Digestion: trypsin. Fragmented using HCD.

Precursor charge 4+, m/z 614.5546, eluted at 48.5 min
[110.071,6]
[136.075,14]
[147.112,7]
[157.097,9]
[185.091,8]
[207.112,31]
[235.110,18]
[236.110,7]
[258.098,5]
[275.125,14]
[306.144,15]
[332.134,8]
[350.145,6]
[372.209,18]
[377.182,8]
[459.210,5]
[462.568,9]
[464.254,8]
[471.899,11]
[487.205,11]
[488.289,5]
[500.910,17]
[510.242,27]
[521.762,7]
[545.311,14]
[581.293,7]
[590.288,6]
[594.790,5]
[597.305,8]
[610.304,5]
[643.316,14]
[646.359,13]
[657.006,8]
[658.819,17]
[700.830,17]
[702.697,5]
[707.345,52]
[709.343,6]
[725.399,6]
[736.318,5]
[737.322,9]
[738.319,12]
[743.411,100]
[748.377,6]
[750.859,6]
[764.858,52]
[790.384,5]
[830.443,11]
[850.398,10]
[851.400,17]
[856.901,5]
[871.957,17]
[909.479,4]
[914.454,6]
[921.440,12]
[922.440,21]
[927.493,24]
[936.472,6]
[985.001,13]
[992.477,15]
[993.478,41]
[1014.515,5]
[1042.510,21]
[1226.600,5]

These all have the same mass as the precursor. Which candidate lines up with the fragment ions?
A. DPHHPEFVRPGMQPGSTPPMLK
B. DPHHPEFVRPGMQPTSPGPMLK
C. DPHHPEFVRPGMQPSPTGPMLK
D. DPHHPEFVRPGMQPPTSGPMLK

Result: C, DPHHPEFVRPGMQPSPTGPMLK.

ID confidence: 0.99
Fragment assignments: 110.07: Imm-H; 147.11: y1+; 185.09: a2+; 275.13: internal HH; 332.13: b3-H2O+; 350.15: b3+; 372.21: y7++; 459.21: a4+; 464.25: y9++; 487.21: b4+; 488.29: y4+; 510.24: b13+++; 545.31: y5+; 597.31: internal PTGPML; 610.30: parent-NH3++++; 646.36: y6+; 657.01: y18+++; 700.83: b12++; 702.70: y19+++; 725.40: y7-H2O+; 743.41: y7+; 748.38: y20+++; 764.86: b13++; 830.44: y8+; 856.90: b15++; 871.96: y16++; 909.48: y9-H2O+; 927.49: y9+; 936.47: y17++; 985.00: y18++; 1226.60: y12-NH3+